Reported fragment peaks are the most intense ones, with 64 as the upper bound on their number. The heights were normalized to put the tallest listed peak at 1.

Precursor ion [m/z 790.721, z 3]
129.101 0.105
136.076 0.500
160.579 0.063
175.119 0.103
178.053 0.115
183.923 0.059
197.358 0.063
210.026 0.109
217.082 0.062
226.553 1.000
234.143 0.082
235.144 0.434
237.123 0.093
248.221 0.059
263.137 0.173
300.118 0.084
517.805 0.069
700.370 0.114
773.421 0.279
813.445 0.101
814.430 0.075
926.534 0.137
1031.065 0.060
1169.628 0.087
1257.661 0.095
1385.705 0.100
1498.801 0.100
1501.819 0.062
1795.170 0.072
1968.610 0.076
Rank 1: VYTDTYEIESGWIIHTEVSK (90%)
Mods: none; Share of listed intensity explained: 46%; Bonds covered: 9 of 19; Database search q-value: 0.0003; Measured neutral mass: 2369.141 Da; Stretches of unproven order: V1-Y2, T3-Y6, E9-S10, G11-W12, H15-V18, S19-K20
Assignments: 234.143 is y2 | 700.370 is y6 | 813.445 is y7 | 926.534 is y8 | 1169.628 is y10 | 1385.705 is y12 | 1498.801 is y13 | 814.430 is y14++ | 263.137 is b2 | 129.101 is y1-H2O | 235.144 is a2 | 217.082 is TD internal | 136.076 is Y immonium

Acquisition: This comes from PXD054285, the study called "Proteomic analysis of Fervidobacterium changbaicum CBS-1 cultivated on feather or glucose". In terms of species, the sample is from Fervidobacterium changbaicum. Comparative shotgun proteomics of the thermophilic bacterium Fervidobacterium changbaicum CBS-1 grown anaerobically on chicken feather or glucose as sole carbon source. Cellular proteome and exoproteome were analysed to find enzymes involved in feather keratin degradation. Sample details: strain: CBS-1; genome: CP026721. The proteins were cleaved with trypsin. Instrument for these spectra: Orbitrap Exploris 480.